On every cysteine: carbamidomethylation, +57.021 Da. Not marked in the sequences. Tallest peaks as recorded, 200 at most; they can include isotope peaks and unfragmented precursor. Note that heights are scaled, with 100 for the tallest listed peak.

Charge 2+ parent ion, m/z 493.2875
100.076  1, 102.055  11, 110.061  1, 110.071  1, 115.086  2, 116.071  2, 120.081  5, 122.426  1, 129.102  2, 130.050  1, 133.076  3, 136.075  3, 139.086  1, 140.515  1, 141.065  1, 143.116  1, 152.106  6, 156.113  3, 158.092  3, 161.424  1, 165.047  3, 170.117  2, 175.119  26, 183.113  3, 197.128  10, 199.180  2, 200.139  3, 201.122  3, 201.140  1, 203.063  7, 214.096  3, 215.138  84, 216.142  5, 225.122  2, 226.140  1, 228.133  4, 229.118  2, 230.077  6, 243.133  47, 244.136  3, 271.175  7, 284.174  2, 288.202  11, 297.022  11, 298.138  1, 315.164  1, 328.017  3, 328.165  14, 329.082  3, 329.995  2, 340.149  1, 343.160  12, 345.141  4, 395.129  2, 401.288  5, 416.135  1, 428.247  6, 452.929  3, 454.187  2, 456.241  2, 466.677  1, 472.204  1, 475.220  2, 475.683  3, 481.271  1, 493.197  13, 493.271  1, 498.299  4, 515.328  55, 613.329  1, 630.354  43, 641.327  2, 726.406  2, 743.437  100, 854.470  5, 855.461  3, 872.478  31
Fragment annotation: [(175.119, "y1"), (288.202, "y2"), (401.288, "y3"), (515.328, "y4"), (630.354, "y5"), (743.437, "y6"), (872.478, "y7"), (243.133, "b2"), (158.092, "y1-NH3"), (271.175, "y2-NH3"), (498.299, "y4-NH3"), (613.329, "y5-NH3"), (726.406, "y6-NH3"), (854.470, "y7-H2O"), (855.461, "y7-NH3"), (225.122, "b2-H2O"), (215.138, "a2"), (200.139, "int NI-CO"), (201.122, "int LD-CO"), (228.133, "int NI"), (229.118, "int LD"), (230.077, "int DN"), (343.160, "int LDN"), (456.241, "int LDNI"), (472.204, "int ELDN"), (102.055, "imm E"), (216.142, "a2 13C"), (244.136, "b2 13C")]
Likeliest peptide: LELDNIIR - 0.99
Modified residues: none
Calculated mass: 984.5604 Da
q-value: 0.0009
Protein: ATP synthase complex assembly protein (DASC09_044510, A0AAV5QRB7)

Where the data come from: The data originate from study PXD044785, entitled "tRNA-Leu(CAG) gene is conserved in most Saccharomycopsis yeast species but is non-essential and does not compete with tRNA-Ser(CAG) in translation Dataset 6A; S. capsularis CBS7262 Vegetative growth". Species sampled: Saccharomycopsis capsularis. Experimental condition: strain: CBS7262; material: cells; time: vegetative growth, 3 days; medium: YPD agar. Digestion enzyme: trypsin. Spectrometer: Q Exactive. The peak lists were processed by MaxQuant, which moves fragments of known charge to their 1+ m/z.